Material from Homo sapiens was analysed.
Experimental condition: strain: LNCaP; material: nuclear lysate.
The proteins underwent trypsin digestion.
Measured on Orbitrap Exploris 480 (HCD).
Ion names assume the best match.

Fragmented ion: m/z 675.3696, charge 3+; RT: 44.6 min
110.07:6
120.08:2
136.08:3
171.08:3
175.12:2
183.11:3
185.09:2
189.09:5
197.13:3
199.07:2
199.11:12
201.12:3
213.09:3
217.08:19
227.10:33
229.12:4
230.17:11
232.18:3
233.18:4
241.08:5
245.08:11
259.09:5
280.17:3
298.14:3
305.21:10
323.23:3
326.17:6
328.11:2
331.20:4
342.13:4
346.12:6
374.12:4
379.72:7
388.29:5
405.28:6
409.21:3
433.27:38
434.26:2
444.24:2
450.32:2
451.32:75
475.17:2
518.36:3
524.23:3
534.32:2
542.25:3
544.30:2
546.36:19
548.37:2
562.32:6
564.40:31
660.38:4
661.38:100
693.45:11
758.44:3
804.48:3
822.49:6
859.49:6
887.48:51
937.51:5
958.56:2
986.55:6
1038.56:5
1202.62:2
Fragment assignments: 661.38 is b3; 451.32 is y1; 887.48 is b5; 433.27 is b1; 227.10 is internal PE; 564.40 is y2; 546.36 is b2; 217.08 is internal TD; 199.11 is internal PE-CO; 693.45 is y3; 245.08 is internal DE; 305.21 is tag ion; 346.12 is internal TDE; 986.55 is b6; 405.28 is a1; 822.49 is y4; 859.49 is a5; 326.17 is internal IDP; 1038.56 is y6; 259.09 is internal EE; 189.09 is internal TD-CO; 241.08 is internal EE-H2O; 937.51 is y5; 229.12 is internal ID; 342.13 is internal DPE; 374.12 is internal DEE; 183.11 is internal VT-H2O; 201.12 is internal VT; 518.36 is a2; 804.48 is y4-H2O; 542.25 is internal PEVTD; 213.09 is internal DP; 758.44 is b4; 185.09 is internal DP-CO; 199.07 is internal TD-H2O; 958.56 is a6; 475.17 is internal TDEE; 328.11 is internal TDE-H2O; 1202.62 is b8
Match: (+304.21)-QIDPEVTDEEIK(+304.21)
Assignment confidence: firm, 99%
Competing matches: none
Modified residues: a TMTpro tag on the N-terminus and a TMTpro tag on K12
Formula: C76[13C]14H148N16[15N]4O31
Explained intensity: 86%
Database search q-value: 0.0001
Protein match: DnaJ homolog subfamily C member 8 (DNAJC8, O75937)
Species: Homo sapiens
Neutral mass: 2023.087 Da
Order not shown by the fragments: none